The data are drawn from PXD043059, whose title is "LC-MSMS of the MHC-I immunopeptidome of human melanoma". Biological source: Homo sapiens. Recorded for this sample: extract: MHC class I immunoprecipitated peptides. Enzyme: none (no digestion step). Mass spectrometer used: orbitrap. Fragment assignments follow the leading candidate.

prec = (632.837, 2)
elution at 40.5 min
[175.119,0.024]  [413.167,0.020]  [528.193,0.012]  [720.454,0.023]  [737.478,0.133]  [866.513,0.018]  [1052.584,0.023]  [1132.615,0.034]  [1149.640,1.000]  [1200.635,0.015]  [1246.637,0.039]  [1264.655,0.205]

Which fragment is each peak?
175.119 is y1; 737.478 is y6; 866.513 is y7; 1052.584 is y9; 1149.640 is y10; 528.193 is b5; 720.454 is y6-NH3; 1132.615 is y10-NH3; 413.167 is int. PGEE

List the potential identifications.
{"DPGEEPPIVRR": 0.99}